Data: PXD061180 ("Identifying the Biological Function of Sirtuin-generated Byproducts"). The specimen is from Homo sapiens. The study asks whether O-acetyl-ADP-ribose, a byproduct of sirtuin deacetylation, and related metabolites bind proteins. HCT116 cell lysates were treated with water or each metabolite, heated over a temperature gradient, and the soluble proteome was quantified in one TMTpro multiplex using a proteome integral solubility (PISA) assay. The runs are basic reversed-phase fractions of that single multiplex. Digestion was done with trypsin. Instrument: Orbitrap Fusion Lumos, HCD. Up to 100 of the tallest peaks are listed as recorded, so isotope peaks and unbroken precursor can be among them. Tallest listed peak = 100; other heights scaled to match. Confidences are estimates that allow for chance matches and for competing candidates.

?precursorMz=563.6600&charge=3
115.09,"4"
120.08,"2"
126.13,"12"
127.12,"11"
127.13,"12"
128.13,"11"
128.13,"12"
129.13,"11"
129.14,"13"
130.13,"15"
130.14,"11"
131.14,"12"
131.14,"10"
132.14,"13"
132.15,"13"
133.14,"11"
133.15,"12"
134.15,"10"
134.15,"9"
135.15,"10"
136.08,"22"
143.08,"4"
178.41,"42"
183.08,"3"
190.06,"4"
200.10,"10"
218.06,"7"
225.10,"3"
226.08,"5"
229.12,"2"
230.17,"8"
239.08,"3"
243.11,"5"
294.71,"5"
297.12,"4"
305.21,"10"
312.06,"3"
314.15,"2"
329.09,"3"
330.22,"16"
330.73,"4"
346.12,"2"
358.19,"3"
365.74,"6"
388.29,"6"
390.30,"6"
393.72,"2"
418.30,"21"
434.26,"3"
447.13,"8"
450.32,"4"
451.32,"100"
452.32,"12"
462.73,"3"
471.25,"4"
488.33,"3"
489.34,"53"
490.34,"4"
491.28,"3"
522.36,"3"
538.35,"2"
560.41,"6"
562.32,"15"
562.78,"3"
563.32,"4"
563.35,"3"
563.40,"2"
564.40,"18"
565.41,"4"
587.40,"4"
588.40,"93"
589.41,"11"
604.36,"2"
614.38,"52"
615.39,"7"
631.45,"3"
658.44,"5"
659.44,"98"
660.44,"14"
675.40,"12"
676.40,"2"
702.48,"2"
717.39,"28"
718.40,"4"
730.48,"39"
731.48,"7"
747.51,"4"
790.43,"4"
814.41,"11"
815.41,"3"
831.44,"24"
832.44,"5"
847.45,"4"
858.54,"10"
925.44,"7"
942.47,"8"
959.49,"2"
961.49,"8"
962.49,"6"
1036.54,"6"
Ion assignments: y(1) +K(tmtpro) (451.32); y(2) +Y (614.38); y(3) +C (717.39); y(4) +N (831.44); y(5) +Q (959.49); b(1) +(tmtpro)-I (418.30); b(2) +A (489.34); b(3) +V (588.40); b(4) +A (659.44); b(5) +A (730.48); b(6) +Q (858.54); y(4)-NH3 (814.41); y(5)-NH3 (942.47); a(1) (390.30); a(3) (560.41); a(4) (631.45); a(5) (702.48); AA-CO internal (115.09); AA internal (143.08); NC-CO internal (190.06); AQ internal (200.10); NC internal (218.06); QN internal (243.11); AQN internal (314.15); QNC internal (346.12); imm. Y (136.08); tag ion (305.21); reporter (126.13); reporter (127.12); reporter (127.13); reporter (128.13); reporter (128.13); reporter (129.13); reporter (129.14); reporter (130.13); reporter (130.14); reporter (131.14); reporter (131.14); reporter (132.14); reporter (132.15); reporter (133.14); reporter (133.15); reporter (134.15); reporter (134.15); reporter (135.15); y(1) isotope (452.32); b(2) isotope (490.34); b(3) isotope (589.41); y(2) isotope (615.39); b(4) isotope (660.44); y(3) isotope (718.40); b(5) isotope (731.48); y(4)-NH3 isotope (815.41); y(4) isotope (832.44)
Proposed peptide: (tmtpro)-IAVAAQNCYK(tmtpro) (confidence 0.99)
Mods: a TMTpro tag on the N-terminus and a TMTpro tag on K10
Molecular formula: C63[13C]14H127N15[15N]4O20S
Monoisotopic mass: 1687.9577 Da
Precursor mass error: +0.3 ppm
Intensity explained: 77%
Cleavages seen: 9 of 9
Protein: Triosephosphate isomerase (TPI1, P60174)
Neutral mass: 1687.958 Da